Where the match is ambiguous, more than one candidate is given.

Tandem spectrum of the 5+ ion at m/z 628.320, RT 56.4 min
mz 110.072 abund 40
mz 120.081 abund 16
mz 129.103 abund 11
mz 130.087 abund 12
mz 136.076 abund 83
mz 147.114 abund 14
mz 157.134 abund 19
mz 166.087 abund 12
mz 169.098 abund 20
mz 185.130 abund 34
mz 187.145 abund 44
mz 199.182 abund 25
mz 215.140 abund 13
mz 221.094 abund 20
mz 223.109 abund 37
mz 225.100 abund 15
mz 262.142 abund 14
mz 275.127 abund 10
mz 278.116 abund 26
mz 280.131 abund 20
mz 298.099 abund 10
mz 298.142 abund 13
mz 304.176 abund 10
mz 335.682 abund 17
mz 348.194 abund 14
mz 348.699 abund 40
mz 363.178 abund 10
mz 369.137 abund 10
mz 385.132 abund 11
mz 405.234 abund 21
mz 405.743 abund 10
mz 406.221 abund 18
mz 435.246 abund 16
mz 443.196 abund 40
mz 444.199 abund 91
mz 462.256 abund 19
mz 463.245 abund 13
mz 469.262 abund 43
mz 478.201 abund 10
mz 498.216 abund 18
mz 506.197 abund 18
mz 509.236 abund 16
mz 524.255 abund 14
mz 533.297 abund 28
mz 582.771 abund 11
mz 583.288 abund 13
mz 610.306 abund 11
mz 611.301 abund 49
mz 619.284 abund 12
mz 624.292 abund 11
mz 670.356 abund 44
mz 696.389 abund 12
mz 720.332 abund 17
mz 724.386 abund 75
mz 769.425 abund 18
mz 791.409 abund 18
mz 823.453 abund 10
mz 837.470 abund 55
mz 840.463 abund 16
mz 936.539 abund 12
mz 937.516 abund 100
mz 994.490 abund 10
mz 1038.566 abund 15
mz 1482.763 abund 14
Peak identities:
imm H 110.07
imm F 120.08
y_1-H2O 129.10
y_1-NH3 130.09
y_1 147.11
internal-LA-CO 157.13
internal-PA 169.10
internal-LA 185.13
internal-TL-CO 187.15
a_2 199.18
internal-TL 215.14
internal-SH 225.10
y_2 262.14
internal-HH 275.13
internal-PAE-H2O 280.13
internal-HC[+57.0215] 298.10
internal-PAE 298.14
y_6 2+ 335.68
internal-AC[+57.0215]H 369.14
internal-SHC[+57.0215] 385.13
y_4 462.26
y_9 2+ 469.26
internal-LSHC[+57.0215] 498.22
internal-AC[+57.0215]HH 506.20
y_5 533.30
b_5 611.30
y_6 670.36
a_6 696.39
b_6 724.39
y_7 769.43
b_7 837.47
y_8 840.46
b_8 936.54
y_9 937.52
y_18 2+ 994.49
y_10 1038.57
y_14 1482.76
Candidate sequences: {"LLSHC[+57.0215]LLVTLAC[+57.0215]HHPAEFTPAVHASLDK": "90%"}
Mods: carbamidomethylation on C5 and carbamidomethylation on C12
Formula: C140H221N39O39S2
Monoisotopic mass: 3136.5950 Da
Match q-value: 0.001

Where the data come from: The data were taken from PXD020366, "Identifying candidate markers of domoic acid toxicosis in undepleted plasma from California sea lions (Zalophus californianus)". The sample was prepared from Zalophus californianus. The sample: material: plasma, undepleted. Enzyme used for proteolysis: trypsin. The experiment used Orbitrap Fusion Lumos as its mass spectrometer.